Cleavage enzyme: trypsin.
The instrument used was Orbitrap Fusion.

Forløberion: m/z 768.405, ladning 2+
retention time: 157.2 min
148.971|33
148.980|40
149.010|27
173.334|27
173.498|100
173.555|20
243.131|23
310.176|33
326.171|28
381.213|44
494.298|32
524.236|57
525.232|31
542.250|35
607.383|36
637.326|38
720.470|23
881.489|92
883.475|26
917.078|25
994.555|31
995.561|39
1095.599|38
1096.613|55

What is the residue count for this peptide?
Peptide length = 13 residues.

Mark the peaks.
  310.176 y2 +YK
  381.213 y3 +A
  494.298 y4 +L
  607.383 y5 +L
  720.470 y6 +L
  881.489 y7 +C[Carboxymethyl]
  994.555 y8 +I
  1095.599 y9 +T
  542.250 b5
  524.236 b5-H2O
  637.326 b6-H2O

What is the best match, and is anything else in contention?
[Gln->pyro-Glu]-QSLETIC[Carboxymethyl]LLLAYK
Estimated confidence: 99%

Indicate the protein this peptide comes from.
Serine/threonine-protein phosphatase PP1-beta catalytic subunit (PPP1CB, P61292), residues 98 to 110 (other genes whose proteins hold it: 3).